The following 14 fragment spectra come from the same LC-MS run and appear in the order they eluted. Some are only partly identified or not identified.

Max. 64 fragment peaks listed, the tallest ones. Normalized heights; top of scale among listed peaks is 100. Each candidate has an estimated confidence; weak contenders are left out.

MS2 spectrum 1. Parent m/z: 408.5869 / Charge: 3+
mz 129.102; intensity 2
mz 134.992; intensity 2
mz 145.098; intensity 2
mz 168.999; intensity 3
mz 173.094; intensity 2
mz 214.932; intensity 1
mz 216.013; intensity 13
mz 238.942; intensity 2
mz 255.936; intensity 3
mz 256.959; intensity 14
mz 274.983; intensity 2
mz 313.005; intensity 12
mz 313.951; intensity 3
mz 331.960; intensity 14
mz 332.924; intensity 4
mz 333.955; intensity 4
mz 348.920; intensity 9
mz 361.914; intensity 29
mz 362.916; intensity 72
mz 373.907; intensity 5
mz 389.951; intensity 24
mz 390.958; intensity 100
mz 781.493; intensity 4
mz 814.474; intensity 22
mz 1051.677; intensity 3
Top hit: not identified

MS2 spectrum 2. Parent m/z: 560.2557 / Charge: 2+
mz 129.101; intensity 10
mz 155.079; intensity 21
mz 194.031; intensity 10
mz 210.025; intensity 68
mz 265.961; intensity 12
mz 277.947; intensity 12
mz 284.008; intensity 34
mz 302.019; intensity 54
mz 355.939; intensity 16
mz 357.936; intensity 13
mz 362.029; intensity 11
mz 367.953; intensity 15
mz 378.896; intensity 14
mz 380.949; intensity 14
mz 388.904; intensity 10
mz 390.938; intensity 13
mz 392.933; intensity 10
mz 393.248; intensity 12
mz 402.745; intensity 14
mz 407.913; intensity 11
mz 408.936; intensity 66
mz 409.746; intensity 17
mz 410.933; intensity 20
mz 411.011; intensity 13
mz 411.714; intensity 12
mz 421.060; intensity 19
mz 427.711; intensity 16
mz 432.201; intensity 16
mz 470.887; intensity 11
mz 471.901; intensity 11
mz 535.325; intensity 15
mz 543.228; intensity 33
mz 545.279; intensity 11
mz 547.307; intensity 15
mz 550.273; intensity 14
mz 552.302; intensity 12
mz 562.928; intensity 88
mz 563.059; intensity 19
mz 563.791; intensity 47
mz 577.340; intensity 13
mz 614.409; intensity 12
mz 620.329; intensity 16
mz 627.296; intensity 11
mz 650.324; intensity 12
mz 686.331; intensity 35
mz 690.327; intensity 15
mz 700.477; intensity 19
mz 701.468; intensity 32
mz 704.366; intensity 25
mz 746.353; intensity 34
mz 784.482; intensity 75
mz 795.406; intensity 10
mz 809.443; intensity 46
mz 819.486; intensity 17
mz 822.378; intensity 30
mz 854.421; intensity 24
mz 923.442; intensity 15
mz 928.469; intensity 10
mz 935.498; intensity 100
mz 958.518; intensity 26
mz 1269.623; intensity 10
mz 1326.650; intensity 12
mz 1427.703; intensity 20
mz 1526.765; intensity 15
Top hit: no confident match

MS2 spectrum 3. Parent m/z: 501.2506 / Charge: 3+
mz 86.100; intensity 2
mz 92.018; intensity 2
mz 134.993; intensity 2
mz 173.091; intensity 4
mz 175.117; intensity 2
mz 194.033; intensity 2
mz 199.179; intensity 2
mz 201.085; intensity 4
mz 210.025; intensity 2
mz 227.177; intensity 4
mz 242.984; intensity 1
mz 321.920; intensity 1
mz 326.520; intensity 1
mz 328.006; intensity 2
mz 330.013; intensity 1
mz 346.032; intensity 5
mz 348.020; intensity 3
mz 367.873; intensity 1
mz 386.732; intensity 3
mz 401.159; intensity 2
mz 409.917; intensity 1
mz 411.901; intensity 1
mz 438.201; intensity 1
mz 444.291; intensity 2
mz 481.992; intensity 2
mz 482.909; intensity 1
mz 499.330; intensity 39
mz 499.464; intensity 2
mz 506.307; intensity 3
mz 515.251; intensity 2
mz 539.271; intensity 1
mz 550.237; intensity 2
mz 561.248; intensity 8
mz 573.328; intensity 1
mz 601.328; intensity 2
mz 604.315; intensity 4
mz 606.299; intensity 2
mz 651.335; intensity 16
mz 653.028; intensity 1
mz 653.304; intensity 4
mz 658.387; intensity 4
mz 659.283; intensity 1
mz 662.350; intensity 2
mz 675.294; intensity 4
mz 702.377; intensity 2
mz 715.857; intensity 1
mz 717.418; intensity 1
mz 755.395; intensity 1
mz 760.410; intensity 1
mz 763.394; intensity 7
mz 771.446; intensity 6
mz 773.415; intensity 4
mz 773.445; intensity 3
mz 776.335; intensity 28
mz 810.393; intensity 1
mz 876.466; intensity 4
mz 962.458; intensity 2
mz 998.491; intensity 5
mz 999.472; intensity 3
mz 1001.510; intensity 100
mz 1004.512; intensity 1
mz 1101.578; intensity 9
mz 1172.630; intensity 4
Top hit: none found

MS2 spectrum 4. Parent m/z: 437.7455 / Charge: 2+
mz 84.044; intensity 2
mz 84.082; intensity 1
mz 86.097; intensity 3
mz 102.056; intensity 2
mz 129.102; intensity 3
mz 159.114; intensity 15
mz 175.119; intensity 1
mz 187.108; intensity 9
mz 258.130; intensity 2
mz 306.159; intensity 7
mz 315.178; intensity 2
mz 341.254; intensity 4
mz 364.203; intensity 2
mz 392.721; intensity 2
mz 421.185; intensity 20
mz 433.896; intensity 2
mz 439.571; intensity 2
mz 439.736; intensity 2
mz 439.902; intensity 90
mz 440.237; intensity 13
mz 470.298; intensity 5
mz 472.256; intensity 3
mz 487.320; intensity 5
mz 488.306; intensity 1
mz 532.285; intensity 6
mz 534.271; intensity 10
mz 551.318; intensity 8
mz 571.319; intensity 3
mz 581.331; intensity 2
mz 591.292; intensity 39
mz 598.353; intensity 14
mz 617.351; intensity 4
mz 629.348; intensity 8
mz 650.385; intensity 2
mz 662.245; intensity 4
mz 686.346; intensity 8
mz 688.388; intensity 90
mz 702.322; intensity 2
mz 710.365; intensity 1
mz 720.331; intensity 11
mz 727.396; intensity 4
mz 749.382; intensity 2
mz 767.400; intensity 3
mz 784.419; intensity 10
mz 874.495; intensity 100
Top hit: SVAELVEK
Confidence in the match: 40%
Alternative assignments: none in contention
Ions assigned: 84.044: immonium E-H2O, 84.082: immonium K-NH3, 86.097: immonium L/I, 102.056: immonium E, 129.102: y1-H2O, 159.114: a2, 187.108: b2, 470.298: y4-H2O, 488.306: y4, 581.331: b6-H2O, 617.351: y5, 688.388: y6, 710.365: b7-H2O

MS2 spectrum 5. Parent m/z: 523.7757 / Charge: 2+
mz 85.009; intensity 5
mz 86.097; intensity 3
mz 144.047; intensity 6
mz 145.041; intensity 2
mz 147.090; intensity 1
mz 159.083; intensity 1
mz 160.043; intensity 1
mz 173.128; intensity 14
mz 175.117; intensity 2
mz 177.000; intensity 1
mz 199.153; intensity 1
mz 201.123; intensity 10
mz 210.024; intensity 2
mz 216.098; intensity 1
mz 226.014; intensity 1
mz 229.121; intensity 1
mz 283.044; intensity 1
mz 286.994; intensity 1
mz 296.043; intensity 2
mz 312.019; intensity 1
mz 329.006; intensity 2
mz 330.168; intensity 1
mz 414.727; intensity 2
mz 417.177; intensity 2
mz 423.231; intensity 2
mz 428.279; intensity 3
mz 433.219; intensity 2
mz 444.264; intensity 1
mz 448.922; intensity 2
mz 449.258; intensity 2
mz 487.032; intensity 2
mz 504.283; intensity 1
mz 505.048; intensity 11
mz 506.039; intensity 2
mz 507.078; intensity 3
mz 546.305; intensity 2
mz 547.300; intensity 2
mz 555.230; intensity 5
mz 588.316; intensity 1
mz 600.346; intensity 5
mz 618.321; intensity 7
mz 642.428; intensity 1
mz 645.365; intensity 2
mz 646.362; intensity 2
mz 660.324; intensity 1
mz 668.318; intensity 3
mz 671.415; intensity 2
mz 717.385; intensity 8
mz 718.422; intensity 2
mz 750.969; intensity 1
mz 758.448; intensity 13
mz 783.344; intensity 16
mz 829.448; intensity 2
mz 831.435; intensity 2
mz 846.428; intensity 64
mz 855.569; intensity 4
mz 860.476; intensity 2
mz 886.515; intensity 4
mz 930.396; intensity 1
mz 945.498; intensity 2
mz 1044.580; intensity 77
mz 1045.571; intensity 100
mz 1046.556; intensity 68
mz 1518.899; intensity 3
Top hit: TVEVDKAER
Confidence in the match: 35%
Alternative assignments: TVEVNLTDR, 25%
Ions assigned (top candidate): 173.128: a2, 175.117: y1, 201.123: b2, 330.168: b3, 618.321: y5, 717.385: y6, 846.428: y7, 945.498: y8

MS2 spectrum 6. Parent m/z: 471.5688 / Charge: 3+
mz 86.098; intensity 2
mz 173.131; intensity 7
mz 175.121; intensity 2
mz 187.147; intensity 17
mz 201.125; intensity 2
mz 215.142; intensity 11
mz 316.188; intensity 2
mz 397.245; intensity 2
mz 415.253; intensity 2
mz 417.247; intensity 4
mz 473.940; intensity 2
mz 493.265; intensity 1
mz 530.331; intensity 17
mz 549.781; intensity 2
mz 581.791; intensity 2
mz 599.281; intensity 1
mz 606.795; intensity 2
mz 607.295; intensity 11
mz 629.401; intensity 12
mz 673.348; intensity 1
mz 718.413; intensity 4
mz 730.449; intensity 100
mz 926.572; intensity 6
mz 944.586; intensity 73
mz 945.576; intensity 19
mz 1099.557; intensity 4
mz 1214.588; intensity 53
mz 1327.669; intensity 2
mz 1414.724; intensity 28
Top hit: none found

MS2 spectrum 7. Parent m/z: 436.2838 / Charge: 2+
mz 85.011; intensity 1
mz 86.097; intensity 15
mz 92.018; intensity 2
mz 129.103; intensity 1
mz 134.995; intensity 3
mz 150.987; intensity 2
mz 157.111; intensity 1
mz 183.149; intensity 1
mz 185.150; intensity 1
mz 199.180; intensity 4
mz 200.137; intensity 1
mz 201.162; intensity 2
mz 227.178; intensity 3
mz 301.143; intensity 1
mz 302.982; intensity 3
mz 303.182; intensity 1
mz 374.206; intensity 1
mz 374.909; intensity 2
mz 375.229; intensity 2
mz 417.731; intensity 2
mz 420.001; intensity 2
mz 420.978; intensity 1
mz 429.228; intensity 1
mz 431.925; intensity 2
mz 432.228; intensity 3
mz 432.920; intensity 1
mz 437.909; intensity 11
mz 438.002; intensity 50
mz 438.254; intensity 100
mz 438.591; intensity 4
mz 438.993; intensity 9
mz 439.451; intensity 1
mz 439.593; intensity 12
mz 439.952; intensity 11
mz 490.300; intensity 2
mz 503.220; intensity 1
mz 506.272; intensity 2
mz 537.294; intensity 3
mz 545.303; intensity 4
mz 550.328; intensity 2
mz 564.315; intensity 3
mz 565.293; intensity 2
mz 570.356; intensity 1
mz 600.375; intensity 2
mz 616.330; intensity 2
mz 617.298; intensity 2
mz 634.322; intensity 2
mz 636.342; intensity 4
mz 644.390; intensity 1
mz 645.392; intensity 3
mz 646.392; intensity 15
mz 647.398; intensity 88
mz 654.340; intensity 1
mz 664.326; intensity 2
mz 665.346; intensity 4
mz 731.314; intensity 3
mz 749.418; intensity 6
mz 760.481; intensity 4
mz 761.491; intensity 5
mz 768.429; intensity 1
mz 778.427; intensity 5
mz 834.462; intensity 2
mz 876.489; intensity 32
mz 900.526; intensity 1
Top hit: unassigned

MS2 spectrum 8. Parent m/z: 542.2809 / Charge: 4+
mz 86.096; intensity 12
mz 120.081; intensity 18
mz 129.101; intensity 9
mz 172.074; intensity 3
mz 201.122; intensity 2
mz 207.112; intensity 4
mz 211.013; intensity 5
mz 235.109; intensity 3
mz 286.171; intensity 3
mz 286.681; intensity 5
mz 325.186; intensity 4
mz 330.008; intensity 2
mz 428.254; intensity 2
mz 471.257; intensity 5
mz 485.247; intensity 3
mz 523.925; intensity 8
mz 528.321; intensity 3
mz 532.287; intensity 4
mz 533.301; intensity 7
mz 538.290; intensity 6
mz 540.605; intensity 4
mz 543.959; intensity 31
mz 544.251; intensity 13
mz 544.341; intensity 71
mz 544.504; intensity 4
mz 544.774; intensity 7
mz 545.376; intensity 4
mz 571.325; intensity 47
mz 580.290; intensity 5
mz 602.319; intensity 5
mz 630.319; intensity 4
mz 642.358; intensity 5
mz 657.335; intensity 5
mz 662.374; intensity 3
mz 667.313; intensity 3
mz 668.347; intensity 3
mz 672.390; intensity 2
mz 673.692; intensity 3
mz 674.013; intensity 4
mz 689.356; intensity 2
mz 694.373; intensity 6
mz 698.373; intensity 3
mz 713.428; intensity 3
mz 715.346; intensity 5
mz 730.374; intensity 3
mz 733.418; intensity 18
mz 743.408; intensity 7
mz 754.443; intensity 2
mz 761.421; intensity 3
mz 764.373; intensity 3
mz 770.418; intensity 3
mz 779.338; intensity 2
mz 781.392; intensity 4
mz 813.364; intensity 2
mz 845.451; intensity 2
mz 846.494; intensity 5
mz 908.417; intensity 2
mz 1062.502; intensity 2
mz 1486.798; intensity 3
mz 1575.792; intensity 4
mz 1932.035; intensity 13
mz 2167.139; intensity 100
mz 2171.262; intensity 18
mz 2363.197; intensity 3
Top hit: none found

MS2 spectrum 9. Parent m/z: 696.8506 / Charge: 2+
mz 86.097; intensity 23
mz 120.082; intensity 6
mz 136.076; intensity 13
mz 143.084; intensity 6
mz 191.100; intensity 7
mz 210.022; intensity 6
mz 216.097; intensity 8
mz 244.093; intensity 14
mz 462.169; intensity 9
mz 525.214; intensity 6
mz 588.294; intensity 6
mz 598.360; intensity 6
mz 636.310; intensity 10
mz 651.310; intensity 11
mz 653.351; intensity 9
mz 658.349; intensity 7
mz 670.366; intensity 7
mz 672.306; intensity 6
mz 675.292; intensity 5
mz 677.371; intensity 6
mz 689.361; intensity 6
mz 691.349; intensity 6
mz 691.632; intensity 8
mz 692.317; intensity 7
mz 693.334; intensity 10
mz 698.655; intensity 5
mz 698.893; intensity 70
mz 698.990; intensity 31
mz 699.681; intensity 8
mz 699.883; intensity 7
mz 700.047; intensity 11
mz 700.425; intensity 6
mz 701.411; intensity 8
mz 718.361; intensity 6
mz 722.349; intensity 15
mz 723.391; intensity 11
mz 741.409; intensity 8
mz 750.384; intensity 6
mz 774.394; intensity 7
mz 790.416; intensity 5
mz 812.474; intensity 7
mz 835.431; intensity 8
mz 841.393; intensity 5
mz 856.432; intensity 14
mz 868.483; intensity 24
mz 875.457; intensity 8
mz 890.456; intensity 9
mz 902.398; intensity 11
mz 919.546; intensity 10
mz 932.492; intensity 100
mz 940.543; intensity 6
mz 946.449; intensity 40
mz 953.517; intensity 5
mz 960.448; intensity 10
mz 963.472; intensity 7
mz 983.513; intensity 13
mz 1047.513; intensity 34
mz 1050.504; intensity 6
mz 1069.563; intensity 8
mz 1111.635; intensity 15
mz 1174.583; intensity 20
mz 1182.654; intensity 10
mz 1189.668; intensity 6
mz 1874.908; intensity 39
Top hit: no confident match

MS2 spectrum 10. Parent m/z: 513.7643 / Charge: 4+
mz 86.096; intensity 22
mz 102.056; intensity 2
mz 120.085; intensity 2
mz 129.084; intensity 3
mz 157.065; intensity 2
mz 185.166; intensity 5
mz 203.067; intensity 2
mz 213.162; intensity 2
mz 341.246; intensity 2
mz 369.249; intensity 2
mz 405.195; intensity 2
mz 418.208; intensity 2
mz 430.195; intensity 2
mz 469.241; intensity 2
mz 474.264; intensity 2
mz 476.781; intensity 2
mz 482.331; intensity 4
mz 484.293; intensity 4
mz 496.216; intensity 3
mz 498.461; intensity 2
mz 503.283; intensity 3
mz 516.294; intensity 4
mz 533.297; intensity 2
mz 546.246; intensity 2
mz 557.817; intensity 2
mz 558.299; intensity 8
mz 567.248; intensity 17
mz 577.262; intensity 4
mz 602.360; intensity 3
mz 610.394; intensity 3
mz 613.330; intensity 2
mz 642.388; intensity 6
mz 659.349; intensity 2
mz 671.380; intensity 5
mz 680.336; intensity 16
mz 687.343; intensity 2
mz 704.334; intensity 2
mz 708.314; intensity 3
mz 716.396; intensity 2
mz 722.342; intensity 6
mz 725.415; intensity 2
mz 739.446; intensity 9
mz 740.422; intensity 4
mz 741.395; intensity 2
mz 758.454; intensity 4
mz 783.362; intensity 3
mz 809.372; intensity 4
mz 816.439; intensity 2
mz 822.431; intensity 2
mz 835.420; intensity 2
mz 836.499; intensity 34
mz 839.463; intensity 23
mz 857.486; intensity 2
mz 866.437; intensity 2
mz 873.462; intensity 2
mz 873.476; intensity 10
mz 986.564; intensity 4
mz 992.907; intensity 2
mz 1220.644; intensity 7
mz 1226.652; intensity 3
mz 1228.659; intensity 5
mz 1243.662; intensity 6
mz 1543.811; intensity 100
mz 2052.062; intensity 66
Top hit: not identified

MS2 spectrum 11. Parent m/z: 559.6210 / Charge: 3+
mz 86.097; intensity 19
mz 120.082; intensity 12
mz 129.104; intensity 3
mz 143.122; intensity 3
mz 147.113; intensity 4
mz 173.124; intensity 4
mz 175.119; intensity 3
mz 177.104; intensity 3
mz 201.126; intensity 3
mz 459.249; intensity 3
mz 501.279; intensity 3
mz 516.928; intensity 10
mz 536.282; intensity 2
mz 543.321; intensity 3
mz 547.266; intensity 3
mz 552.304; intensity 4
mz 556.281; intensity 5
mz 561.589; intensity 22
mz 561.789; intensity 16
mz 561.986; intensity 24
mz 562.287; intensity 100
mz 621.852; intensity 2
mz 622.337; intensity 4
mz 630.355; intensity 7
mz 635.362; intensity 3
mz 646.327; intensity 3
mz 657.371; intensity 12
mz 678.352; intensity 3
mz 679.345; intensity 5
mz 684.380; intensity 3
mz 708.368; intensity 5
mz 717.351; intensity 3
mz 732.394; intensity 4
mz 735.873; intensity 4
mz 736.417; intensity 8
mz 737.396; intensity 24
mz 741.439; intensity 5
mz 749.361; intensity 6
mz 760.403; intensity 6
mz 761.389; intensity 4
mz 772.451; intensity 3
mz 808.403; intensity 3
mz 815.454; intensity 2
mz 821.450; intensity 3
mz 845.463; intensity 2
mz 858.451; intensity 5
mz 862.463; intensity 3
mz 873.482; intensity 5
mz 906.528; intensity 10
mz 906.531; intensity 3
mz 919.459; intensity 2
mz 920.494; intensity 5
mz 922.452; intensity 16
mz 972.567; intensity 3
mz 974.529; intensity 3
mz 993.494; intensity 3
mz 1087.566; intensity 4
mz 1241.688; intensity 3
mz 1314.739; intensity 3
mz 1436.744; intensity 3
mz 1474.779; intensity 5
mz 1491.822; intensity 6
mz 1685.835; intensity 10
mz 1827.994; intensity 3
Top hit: GFC[Carbamidomethyl]AGVDRAIEIVNR
Confidence in the match: 35%
Alternative assignments: none in contention
Ions assigned: 86.097: immonium L/I, 120.082: immonium F, 175.119: y1, 177.104: a2, 630.355: y5, 1241.688: y11

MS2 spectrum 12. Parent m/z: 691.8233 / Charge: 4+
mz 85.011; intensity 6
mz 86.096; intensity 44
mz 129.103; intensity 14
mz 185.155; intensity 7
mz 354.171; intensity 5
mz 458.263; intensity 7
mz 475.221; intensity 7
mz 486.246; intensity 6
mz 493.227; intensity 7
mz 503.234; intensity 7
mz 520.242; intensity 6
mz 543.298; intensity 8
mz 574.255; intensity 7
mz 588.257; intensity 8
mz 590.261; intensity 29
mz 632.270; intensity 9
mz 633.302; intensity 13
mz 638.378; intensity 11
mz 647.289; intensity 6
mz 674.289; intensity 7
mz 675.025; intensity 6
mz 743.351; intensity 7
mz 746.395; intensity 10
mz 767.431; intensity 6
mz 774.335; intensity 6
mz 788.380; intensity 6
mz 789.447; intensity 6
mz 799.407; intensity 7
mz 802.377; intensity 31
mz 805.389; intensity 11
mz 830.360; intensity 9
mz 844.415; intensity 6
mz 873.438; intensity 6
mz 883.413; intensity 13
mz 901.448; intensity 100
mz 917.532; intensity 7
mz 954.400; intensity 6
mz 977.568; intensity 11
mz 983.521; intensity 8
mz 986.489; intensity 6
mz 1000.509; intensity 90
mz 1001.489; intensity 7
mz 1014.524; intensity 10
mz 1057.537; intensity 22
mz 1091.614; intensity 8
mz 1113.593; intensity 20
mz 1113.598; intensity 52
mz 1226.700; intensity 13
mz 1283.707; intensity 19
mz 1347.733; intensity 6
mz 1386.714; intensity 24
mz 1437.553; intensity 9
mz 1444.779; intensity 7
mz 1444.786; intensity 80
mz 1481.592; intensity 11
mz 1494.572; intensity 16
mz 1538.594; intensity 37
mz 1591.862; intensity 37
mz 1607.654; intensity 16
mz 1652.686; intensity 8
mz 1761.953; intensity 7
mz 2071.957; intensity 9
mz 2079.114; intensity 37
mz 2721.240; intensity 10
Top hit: no confident match

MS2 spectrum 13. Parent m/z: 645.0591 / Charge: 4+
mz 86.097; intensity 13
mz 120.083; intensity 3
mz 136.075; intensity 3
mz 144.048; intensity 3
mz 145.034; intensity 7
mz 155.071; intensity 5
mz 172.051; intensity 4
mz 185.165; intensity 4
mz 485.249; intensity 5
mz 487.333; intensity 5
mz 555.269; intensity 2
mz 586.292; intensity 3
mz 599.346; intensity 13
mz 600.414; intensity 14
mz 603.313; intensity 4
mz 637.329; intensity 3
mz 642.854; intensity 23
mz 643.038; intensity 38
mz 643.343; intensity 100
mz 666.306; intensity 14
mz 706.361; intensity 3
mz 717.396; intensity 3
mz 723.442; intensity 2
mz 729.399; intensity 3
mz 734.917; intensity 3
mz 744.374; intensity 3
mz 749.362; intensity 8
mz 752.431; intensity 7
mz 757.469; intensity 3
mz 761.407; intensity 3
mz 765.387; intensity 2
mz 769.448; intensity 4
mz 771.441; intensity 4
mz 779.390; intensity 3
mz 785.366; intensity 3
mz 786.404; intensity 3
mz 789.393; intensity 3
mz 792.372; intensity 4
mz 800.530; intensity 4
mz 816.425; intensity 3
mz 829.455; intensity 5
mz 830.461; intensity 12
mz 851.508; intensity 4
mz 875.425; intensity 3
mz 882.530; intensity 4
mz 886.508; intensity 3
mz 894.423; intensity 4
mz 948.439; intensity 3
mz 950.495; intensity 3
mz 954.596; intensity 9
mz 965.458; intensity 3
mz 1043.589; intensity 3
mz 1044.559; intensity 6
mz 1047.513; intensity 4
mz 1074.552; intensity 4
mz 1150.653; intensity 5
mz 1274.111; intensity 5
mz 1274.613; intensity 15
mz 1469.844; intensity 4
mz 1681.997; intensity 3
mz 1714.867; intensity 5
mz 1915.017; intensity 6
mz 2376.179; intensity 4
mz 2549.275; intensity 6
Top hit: no confident match

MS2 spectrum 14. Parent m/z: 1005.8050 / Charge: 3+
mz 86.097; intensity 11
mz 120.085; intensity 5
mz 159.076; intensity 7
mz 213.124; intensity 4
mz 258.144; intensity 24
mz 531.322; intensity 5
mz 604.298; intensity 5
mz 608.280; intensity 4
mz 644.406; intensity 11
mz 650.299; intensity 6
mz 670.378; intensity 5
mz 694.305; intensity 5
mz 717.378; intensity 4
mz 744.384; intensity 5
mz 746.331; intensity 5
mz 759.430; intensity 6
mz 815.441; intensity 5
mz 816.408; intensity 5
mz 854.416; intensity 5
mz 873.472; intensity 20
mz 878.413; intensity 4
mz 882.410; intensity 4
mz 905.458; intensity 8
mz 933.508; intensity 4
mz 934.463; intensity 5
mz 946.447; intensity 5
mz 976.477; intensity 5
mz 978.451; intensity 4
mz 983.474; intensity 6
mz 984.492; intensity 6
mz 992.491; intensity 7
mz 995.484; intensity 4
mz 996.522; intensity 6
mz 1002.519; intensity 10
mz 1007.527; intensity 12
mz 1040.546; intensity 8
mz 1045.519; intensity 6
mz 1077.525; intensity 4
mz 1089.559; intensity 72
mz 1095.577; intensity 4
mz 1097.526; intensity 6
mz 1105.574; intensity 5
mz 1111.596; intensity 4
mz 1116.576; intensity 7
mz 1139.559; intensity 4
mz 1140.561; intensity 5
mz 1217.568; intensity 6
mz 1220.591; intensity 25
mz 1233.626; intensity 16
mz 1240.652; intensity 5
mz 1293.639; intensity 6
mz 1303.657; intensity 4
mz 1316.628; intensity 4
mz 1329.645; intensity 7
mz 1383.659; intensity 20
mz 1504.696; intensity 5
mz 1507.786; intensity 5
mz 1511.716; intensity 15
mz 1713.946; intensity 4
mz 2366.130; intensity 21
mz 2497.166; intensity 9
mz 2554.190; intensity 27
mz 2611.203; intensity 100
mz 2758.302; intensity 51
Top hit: SAVFGGMSDVVVHSMQYMSENDLTAIAR
Confidence in the match: 98%
Alternative assignments: none in contention
Modified residues: none
Order taken from the database: S1-A2, S8-V11, V12-M15, T24-R28
Ions assigned: 86.097: immonium L/I, 159.076: b2, 258.144: b3, 531.322: y5, 644.406: y6, 650.299: b7, 759.430: y7, 873.472: y8, 983.474: y17++, 984.492: y9-H2O, 1002.519: y9, 1089.559: y10, 1220.591: y11, 1383.659: y12, 1504.696: b15, 1511.716: y13, 2366.130: y21, 2497.166: y22, 2554.190: y23, 2611.203: y24, 2758.302: y25

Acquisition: The origin of the sample is Pseudomonas fluorescens. Cultures grown 24 h in BHI broth, pelleted; whole-cell lysates urea-denatured, cysteines alkylated with iodoacetamide, trypsin digested; nanoLC-MS/MS on TripleTOF 6600 with information-dependent acquisition, ProteinPilot search against UniProt P. fluorescens. The sample: material: cells; medium: BHI broth; time: 24 h growth; extract: whole-cell lysate, tryptic digest. Protease used: trypsin. The instrument used was TripleTOF 6600.